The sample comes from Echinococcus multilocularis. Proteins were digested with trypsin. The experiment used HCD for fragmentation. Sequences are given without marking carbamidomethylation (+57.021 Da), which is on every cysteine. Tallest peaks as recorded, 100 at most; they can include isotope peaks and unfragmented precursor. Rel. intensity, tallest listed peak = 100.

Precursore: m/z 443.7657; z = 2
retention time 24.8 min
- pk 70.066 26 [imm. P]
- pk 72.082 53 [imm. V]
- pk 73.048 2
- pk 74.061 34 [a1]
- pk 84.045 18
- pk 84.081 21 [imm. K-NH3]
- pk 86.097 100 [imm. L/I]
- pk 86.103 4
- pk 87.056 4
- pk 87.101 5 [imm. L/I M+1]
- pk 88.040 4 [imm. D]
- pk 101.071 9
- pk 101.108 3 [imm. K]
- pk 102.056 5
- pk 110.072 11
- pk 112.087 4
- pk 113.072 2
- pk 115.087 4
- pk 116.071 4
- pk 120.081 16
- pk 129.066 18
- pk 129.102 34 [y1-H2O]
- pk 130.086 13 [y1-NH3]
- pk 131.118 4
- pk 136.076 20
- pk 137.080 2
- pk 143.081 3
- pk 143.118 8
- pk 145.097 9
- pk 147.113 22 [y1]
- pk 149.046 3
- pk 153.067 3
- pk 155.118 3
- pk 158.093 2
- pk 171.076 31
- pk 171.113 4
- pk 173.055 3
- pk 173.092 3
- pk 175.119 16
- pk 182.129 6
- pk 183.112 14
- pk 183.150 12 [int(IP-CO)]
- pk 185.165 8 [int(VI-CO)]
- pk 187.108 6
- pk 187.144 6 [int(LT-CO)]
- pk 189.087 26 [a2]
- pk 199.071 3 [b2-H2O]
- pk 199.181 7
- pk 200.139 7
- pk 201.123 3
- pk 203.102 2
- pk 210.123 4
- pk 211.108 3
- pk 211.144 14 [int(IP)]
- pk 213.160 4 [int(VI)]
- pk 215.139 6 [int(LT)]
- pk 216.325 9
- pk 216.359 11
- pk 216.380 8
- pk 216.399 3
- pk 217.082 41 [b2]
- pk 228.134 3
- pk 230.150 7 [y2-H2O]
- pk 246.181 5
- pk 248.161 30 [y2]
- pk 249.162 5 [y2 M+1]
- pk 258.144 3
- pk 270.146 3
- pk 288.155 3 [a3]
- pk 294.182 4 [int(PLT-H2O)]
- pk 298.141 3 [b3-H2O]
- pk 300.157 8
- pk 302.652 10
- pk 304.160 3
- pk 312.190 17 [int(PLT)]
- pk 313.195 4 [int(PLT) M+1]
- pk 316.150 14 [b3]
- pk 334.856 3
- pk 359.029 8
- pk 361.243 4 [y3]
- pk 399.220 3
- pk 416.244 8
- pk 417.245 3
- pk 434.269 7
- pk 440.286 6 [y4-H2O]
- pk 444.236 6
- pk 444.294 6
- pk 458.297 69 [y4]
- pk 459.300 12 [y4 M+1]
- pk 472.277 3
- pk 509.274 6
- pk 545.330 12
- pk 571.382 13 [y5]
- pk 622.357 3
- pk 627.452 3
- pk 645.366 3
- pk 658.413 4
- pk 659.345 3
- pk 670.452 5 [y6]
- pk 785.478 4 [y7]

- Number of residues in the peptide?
  Residues: 8.

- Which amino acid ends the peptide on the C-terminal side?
  It is lysine (K).

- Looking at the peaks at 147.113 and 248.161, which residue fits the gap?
  For a gap of 101.048, the match is threonine (T), with residue mass 101.048.

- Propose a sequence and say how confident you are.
  1) TDVIPLTK, 0.99

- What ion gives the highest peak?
  It is imm. L/I at m/z 86.097: the immonium ion of leucine or isoleucine.

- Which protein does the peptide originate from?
  Protein disulfide-isomerase (EmuJ_001022300, A0A068YGS7), residues 253 to 260.